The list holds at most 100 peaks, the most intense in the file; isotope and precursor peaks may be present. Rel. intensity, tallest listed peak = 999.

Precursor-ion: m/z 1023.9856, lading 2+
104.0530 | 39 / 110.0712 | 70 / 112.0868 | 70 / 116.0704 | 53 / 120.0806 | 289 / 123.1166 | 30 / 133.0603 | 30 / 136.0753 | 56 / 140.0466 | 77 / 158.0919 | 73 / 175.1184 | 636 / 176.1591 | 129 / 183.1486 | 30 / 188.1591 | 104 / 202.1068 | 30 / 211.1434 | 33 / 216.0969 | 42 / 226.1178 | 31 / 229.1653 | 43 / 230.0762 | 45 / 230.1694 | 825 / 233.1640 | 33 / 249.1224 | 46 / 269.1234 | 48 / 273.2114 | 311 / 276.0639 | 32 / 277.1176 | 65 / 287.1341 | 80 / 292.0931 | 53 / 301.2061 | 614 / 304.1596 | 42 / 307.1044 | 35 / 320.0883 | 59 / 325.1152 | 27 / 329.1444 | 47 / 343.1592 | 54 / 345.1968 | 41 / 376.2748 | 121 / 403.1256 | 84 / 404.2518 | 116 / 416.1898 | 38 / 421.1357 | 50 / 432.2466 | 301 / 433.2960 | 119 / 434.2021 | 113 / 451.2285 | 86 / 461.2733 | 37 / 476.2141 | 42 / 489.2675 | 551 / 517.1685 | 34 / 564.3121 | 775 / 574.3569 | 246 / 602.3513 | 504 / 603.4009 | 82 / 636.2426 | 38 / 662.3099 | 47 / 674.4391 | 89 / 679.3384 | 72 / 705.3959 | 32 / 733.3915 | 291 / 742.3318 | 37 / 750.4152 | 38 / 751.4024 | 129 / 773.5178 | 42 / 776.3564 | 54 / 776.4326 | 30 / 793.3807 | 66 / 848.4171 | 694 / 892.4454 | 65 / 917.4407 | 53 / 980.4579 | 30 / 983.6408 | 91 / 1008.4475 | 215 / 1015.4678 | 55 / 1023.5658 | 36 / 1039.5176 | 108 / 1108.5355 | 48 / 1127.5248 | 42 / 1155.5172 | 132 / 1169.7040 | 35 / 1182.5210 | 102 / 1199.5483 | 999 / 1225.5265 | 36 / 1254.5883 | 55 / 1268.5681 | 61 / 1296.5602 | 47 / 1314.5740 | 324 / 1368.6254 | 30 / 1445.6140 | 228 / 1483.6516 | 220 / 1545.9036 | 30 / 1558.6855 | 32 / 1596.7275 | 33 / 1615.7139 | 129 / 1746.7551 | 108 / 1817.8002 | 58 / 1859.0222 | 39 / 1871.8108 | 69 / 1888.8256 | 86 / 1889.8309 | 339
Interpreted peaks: immonium M = 104.05; immonium R-NH3 = 112.09; immonium F = 120.08; y1-NH3 = 158.09; y1 = 175.12; internal-ND = 230.08; tag ion = 230.17; internal-FE-CO = 249.12; a1 = 273.21; internal-N(+0.98)C(+57.02) = 276.06; internal-FE = 277.12; y2-NH3 = 287.13; b1 = 301.21; y2 = 304.16; internal-VND = 329.14; internal-NDI = 343.16; a2 = 404.25; b2 = 432.25; y3-NH3 = 434.20; y3 = 451.23; a3 = 461.27; internal-FVND = 476.21; b3 = 489.27; y4 = 564.31; a4 = 574.36; b4 = 602.35; y5-NH3 = 662.31; y5 = 679.34; a5 = 705.40; b5 = 733.39; y6-NH3 = 776.36; y6 = 793.38; b6 = 848.42; y7 = 892.45; a7 = 980.46; b7 = 1008.45; prec-NH3++ = 1015.47; y8 = 1039.52; a8 = 1127.52; b8 = 1155.52; y9-NH3 = 1182.52; y9 = 1199.55; b9 = 1254.59; y10-H2O = 1296.56; y10 = 1314.57; b10 = 1368.63; y11 = 1445.61; b11 = 1483.65; y12 = 1558.69; b12 = 1596.73; y13 = 1615.71; y14 = 1746.76
Possible sequences:
1. (+229.16)-AMGIMN(+0.98)C(+57.02)FVNDIFER: 0.99
PTMs: a TMT 6/10/11-plex tag on the N-terminus, deamidation on N6 and carbamidomethylation on C7
Formula: C86[13C]4H140N21[15N]O26S3
Theoretical neutral mass: 2045.9576 Da
Precursor error: -0.5 ppm
Backbone bonds with an ion: 14 of 14
Order taken from the database: none

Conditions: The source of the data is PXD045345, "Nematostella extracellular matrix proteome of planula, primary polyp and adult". Biological source: Nematostella vectensis. The sample: material: decellularized mesoglea (extracellular matrix). Digestion: trypsin. Instrument for these spectra: Q Exactive.